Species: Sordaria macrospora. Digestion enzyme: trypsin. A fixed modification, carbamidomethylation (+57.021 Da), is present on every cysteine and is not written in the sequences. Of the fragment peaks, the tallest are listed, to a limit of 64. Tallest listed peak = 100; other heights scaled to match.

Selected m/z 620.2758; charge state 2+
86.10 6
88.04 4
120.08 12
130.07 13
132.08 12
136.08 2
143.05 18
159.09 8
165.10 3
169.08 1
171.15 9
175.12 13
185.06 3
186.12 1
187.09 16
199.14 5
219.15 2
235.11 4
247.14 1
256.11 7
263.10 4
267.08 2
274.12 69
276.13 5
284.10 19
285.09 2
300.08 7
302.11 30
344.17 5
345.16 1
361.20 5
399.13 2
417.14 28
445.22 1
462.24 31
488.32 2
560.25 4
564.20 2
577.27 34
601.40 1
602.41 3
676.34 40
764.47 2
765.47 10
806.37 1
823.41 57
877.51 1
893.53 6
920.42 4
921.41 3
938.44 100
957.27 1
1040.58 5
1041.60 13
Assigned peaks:
y1: 175.12
y2: 361.20
y3: 462.24
y4: 577.27
y5: 676.34
y6: 823.41
y7: 938.44
b2: 302.11
b3: 417.14
b4: 564.20
y2-NH3: 344.17
y3-NH3: 445.22
y4-NH3: 560.25
y7-H2O: 920.42
y7-NH3: 921.41
b2-H2O: 284.10
b3-H2O: 399.13
a1: 88.04
a2: 274.12
int FV-CO: 219.15
int DF-CO: 235.11
int FV: 247.14
int DF: 263.10
imm F: 120.08
imm W: 159.09
Hits:
  DWDFVDTWR: 0.99
Modifications: none
Theoretical neutral mass: 1238.5356 Da
Share of listed intensity explained: 75%
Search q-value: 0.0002
Source protein: NADP-dependent oxidoreductase domain-containing protein (SMACR_01090, A0A8S8ZGU4)
Protein's organism: Sordaria macrospora
Precursor neutral mass: 1238.537 Da
Cleavage: one end was not made by the enzyme